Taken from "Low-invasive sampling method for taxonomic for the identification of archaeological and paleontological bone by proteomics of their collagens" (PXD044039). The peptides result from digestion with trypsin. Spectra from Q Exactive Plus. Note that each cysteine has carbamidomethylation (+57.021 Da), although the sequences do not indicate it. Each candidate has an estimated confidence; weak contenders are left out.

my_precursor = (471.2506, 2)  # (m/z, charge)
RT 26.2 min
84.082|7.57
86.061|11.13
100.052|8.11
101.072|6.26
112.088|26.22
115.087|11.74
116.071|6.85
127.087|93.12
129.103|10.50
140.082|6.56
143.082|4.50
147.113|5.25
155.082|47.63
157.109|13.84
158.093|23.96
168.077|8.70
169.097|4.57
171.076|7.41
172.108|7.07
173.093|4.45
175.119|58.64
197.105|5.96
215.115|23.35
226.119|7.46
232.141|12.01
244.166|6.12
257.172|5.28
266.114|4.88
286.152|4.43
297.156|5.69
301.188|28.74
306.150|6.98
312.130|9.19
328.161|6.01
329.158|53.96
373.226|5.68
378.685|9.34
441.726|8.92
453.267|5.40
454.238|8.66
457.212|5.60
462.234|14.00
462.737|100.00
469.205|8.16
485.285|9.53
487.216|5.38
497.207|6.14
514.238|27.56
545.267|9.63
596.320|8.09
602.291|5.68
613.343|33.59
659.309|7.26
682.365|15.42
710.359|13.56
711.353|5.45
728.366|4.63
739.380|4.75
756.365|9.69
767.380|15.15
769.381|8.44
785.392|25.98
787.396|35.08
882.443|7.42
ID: RGDQGPVGR
Confidence in the match: 0.99
Modified residues: none | Monoisotopic mass: 940.4839 Da | Backbone bonds with an ion: 8 of 8 | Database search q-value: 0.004 | Neutral mass: 940.487 Da | Residues whose order the peaks leave open: none
Annotation:
Q immonium: 101.072
R-NH3 immonium: 112.088
int(GP-CO): 127.087
int(GP): 155.082
y1-H2O: 157.109
y1-NH3: 158.093
y1: 175.119
b2-NH3: 197.105
y2-NH3: 215.115
y2: 232.141
b6²⁺: 306.150
b3-NH3: 312.130
b3: 329.158
b4: 457.212
prec-NH3²⁺: 462.737
y5: 485.285
b5-NH3: 497.207
b5: 514.238
y6-NH3: 596.320
y6: 613.343
a7: 682.365
b7: 710.359
y7: 728.366
b8: 767.380
y8: 785.392